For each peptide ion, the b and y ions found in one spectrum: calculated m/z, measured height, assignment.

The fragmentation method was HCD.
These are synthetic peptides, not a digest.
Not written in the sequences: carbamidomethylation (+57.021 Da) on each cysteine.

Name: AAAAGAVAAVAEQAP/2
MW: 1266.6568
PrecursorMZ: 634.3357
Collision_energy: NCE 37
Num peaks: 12
116.07 100 y1
143.08 20 b2
187.11 29 y2
214.12 29 b3
285.16 12 b4
342.18 20 b5
413.21 22 b6
512.28 27 b7
583.32 31 b8
654.36 34 b9
753.43 9 b10
824.46 13 b11

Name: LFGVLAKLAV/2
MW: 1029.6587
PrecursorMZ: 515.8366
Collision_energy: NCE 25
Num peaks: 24
118.09 16 y1
189.12 13 y2
261.16 86 b2
302.21 2 y3
307.72 1 y6(2+)
318.18 44 b3
357.25 1 y7(2+)
365.24 1 b7(2+)
385.76 1 y8(2+)
417.25 28 b4
421.78 3 b8(2+)
430.30 14 y4
457.30 5 b9(2+)
459.29 14 y9(2+)
501.34 36 y5
530.33 7 b5
601.37 5 b6
614.42 73 y6
713.49 9 y7
729.47 5 b7
770.51 100 y8
842.55 10 b8
913.59 13 b9
917.58 13 y9

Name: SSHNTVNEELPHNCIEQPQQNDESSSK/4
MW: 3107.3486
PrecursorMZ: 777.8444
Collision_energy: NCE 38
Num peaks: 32
147.11 64 y1
175.07 13 b2
234.14 77 y2
269.13 12 y5(2+)
312.13 84 b3
321.18 98 y3
408.21 100 y4
426.17 76 b4
435.19 9 b8(2+)
499.71 15 b9(2+)
527.22 88 b5
537.25 69 y5
560.25 83 y10(2+)
624.28 15 y11(2+)
626.29 52 b6
652.28 58 y6
673.31 27 b12(2+)
730.33 29 b13(2+)
740.33 37 b7
766.32 89 y7
810.35 52 b14(2+)
866.89 18 b15(2+)
869.37 32 b8
894.38 64 y8
931.41 25 b16(2+)
995.44 15 b17(2+)
998.42 61 b9
999.43 18 y17(2+)
1022.44 20 y9
1111.50 40 b10
1119.49 78 y10
1120.50 36 y19(2+)

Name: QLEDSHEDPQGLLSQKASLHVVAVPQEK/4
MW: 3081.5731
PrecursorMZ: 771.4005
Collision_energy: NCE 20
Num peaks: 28
147.11 5 y1
242.15 19 b2
501.27 38 y4
503.79 15 y9(2+)
600.34 19 y5
618.76 17 b11(2+)
639.36 7 y12(2+)
671.37 48 y6
675.30 24 b12(2+)
703.41 8 y13(2+)
710.41 93 y20(3+)
731.84 17 b13(2+)
738.70 67 b20(3+)
770.44 100 y7
775.36 8 b14(2+)
804.74 31 b22(3+)
810.96 28 y15(2+)
828.42 21 b23(3+)
861.45 10 b24(3+)
866.46 20 y24(3+)
867.50 36 y16(2+)
869.51 27 y8
947.82 42 y26(3+)
954.38 20 b8
979.50 9 b27(3+)
1039.01 9 b19(2+)
1065.11 8 y20(2+)
1107.54 11 b20(2+)

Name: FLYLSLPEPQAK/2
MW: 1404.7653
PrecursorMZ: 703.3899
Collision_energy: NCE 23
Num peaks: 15
147.11 17 y1
261.16 43 b2
424.22 40 b3
443.26 27 y4
537.31 16 b4
572.30 5 y5
573.31 17 y10(2+)
624.34 16 b5
669.36 100 y6
737.42 16 b6
782.44 28 y7
869.47 53 y8
963.52 8 b8
982.56 22 y9
1145.62 21 y10

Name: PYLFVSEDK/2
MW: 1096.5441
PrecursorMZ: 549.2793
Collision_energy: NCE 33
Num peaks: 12
147.11 14 y1
261.12 94 b2
262.14 25 y2
374.21 31 b3
391.18 10 y3
478.21 46 y4
521.28 9 b4
577.28 32 y5
620.34 2 b5
724.35 66 y6
837.44 100 y7
1000.50 50 y8

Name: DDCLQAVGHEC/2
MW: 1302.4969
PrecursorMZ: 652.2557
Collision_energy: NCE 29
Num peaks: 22
179.05 13 y1
231.06 13 b2
301.12 1 y5(2+)
308.09 12 y2
391.09 100 b3
400.67 1 y7(2+)
445.15 24 y3
457.21 1 y8(2+)
502.17 93 y4
504.18 16 b4
537.23 6 y9(2+)
601.24 42 y5
632.23 7 b5
672.28 66 y6
703.27 16 b6
800.34 28 y7
802.34 3 b7
859.36 1 b8
913.42 19 y8
996.42 1 b9
1073.45 4 y9
1125.46 2 b10

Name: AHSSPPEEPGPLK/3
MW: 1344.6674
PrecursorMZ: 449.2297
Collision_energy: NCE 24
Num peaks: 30
147.11 7 y1
179.13 1 y3(2+)
209.10 5 b2
240.61 14 b5(2+)
256.17 46 y5(2+)
260.20 1 y2
289.14 20 b6(2+)
296.14 2 b3
320.69 1 y6(2+)
353.66 10 b7(2+)
357.25 7 y3
383.17 19 b4
414.27 13 y4
418.18 6 b8(2+)
433.73 2 y8(2+)
466.71 1 b9(2+)
480.22 39 b5
482.26 4 y9(2+)
495.22 1 b10(2+)
511.32 100 y5
543.75 1 b11(2+)
577.27 2 b6
600.29 1 b12(2+)
637.82 1 y12(2+)
640.37 15 y6
706.32 33 b7
769.41 13 y7
835.36 11 b8
866.46 7 y8
989.43 1 b10

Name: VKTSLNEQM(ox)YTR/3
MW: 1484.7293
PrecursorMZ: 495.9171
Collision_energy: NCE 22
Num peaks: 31
175.12 13 y1
220.12 2 y3(2+)
228.17 33 b2
265.17 1 b5(2+)
276.17 25 y2
293.64 14 y4(2+)
322.19 9 b6(2+)
329.22 6 b3
357.67 24 y5(2+)
386.71 26 b7(2+)
416.25 4 b4
422.19 18 y6(2+)
439.23 80 y3
450.74 20 b8(2+)
479.21 33 y7(2+)
524.26 17 b9(2+)
529.33 25 b5
535.75 14 y8(2+)
579.27 7 y9(2+)
586.27 100 y4
605.79 1 b10(2+)
629.79 35 y10(2+)
643.38 24 b6
656.32 4 b11(2+)
693.84 26 y11(2+)
714.32 43 y5
772.42 19 b7
843.37 17 y6
900.48 7 b8
957.41 6 y7
1047.51 2 b9

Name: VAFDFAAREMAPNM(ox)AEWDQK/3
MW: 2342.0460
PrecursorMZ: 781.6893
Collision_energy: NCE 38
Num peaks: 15
147.11 54 y1
171.11 100 b2
275.17 72 y2
390.20 44 y3
433.21 12 b4
576.28 53 y4
580.28 7 b5
705.32 24 y5
776.36 41 y6
878.45 8 b8
1007.49 23 b9
1037.44 8 y8
1134.49 8 y9
1138.54 11 b10
1209.57 22 b11

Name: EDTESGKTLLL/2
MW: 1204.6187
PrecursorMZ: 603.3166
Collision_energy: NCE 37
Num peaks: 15
132.10 100 y1
245.08 84 b2
245.19 77 y2
346.12 16 b3
475.17 6 b4
562.20 7 b5
587.41 5 y5
619.22 4 b6
644.43 25 y6
731.47 46 y7
747.32 10 b7
848.36 46 b8
860.51 6 y8
961.45 34 b9
1074.53 7 b10